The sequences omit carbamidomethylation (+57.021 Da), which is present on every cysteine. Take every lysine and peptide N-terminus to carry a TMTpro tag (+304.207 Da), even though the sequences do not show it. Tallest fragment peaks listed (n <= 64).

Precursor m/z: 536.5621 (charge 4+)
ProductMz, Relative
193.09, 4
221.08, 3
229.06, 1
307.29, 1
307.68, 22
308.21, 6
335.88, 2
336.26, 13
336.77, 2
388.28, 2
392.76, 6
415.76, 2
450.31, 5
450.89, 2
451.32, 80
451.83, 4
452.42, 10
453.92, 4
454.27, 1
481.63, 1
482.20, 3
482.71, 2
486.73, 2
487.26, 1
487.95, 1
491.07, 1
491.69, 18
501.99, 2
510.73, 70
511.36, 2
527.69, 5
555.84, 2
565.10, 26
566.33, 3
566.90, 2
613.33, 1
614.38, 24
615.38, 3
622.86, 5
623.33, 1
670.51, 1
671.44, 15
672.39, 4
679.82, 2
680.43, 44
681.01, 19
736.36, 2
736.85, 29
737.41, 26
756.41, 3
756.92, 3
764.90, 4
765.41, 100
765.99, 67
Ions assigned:
ion	m/z
b11^2	765.41
y1	451.32
b9^2	680.43
b10^2	736.85
y2	614.38
y2^2	307.68
y3	671.44
y3^2	336.26
y4^2	392.76
y5^2	450.31
b8^2	622.86
y3+i	672.39
y2+i	615.38
Best hit: VDRDEVLLDIGYK
Reliability: 0.99
Mods: only the fixed ones
Matched intensity: 52%
Backbone bonds with an ion: 5 of 12
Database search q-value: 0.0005
Measured neutral mass: 2142.219 Da

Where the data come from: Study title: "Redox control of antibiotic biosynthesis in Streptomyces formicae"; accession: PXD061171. The biological material was derived from Streptomyces formicae. Recorded for this sample: material: whole-cell biomass; medium: SFM agar; time: 5 days growth. The proteins underwent trypsin digestion. Instrument: Orbitrap Eclipse; fragmentation: CID. Fragment masses are of low resolution, good to about 0.5 m/z.